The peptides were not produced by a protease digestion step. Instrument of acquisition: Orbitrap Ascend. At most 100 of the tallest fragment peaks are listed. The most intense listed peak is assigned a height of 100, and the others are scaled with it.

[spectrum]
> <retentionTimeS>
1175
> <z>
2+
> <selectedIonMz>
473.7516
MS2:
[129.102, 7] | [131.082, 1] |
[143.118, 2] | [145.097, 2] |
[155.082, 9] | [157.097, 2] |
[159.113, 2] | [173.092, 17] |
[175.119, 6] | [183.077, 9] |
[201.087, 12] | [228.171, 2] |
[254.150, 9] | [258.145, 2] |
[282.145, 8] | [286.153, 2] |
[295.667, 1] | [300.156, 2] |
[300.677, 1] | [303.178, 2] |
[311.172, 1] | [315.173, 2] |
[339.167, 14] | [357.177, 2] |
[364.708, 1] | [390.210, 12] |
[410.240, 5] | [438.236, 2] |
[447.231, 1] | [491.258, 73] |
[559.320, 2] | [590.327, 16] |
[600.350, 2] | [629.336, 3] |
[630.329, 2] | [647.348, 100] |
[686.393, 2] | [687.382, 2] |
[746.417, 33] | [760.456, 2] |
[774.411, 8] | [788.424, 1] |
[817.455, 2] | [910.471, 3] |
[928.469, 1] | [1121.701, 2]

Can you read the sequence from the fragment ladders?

The precursor is at m/z 473.7516, its charge is 2+, and its neutral mass is 945.489 Da.

The y series goes from the C-terminus, and its starting value is water plus a proton (19.018):
y1 175.119: +156.101 = R
y2 303.178: +128.059 = Q
y3 390.210: +87.032 = S
y4 491.258: +101.048 = T
y5 590.327: +99.069 = V
y6 647.348: +57.021 = G
y7 746.417: +99.069 = V
y8 817.455: +71.038 = A
From the end of the y ladder to the whole peptide (MH+): 129.04 = E

b ladder, read from the N-terminal end, beginning with a proton (1.007):
b2 201.087: +200.080 = perhaps A + E, or C + P (order unknown)
b3 300.156: +99.069 = V
b4 357.177: +57.021 = G

The matched peptide reads EAVGVTSQR and has a calculated mass of 945.488 Da.

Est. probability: 99%
Peaks accounted for: [(647.348, "y6"), (491.258, "y4"), (746.417, "y7"), (173.092, "a2"), (590.327, "y5"), (339.167, "b4-H2O"), (201.087, "b2"), (390.210, "y3"), (183.077, "b2-H2O"), (282.145, "b3-H2O"), (129.102, "int. VG-CO"), (175.119, "y1"), (629.336, "y6-H2O"), (303.178, "y2"), (286.153, "y2-NH3"), (357.177, "b4"), (157.097, "int. VG"), (300.156, "b3"), (315.173, "y6-H2O^2"), (438.236, "b5-H2O"), (258.145, "int. GVT"), (817.455, "y8"), (364.708, "y7-H2O^2"), (295.667, "y5^2")]